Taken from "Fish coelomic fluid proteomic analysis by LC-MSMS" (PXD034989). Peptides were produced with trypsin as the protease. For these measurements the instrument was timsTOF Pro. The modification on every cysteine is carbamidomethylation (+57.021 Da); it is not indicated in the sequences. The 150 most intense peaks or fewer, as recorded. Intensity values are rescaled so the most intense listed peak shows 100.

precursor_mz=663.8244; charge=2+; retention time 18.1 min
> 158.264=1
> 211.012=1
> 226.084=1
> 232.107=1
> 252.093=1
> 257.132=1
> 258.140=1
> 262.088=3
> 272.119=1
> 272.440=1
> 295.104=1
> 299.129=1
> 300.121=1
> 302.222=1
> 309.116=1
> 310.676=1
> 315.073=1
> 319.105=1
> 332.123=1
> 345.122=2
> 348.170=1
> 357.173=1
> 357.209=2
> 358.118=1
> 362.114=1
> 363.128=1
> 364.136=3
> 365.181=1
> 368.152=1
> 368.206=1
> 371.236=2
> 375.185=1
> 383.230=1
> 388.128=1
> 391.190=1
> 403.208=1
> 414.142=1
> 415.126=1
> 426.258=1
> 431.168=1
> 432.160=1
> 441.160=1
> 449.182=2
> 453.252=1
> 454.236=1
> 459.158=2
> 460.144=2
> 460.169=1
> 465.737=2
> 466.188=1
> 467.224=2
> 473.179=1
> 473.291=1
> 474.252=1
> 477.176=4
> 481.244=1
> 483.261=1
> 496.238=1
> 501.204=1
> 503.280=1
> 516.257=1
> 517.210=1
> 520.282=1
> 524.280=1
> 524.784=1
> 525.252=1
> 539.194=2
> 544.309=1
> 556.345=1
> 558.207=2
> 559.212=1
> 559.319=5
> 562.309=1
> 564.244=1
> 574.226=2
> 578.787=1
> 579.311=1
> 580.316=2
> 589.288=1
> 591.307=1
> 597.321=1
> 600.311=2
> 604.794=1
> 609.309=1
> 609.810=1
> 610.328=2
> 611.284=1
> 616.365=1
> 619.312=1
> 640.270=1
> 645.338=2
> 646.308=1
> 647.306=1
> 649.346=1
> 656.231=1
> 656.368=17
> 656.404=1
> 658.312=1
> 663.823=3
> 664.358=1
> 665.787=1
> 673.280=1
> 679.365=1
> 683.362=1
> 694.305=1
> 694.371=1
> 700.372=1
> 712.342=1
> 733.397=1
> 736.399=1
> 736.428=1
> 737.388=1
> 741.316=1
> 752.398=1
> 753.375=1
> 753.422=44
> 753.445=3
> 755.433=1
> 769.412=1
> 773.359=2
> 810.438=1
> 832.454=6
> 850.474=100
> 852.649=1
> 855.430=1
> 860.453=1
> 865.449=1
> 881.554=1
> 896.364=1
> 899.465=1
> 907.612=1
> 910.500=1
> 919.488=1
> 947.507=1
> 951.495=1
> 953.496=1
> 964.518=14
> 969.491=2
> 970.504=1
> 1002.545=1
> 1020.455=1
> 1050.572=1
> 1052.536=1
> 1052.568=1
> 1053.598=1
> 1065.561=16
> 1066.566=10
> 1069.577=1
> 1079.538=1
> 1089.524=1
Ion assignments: y3 at 371.236; y5 at 559.319; y6 at 656.368; y7 at 753.422; y8 at 850.474; y9 at 964.518; y10 at 1065.561; b2 at 262.088; b3 at 363.128; b4 at 477.176; b5 at 574.226; y7-NH3 at 736.399; y7-H2O^2 at 368.206; y8-H2O at 832.454; y9-NH3^2 at 474.252; y10-H2O^2 at 524.280; y11-NH3^2 at 604.794; b3-H2O at 345.122; b4-H2O at 459.158; b4-NH3 at 460.144; a4 at 449.182; prec^2 at 663.823; int CTNP at 473.179; int PPPSTV at 579.311; y10 M+1 at 1066.566
Call: TCTNPPPSTVPR
Assignment confidence: 99%
PTMs: only the fixed ones
Theoretical neutral mass: 1325.6398 Da
Intensity explained: 66%
Bond coverage: 7 of 11
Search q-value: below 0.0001
Neutral mass: 1325.634 Da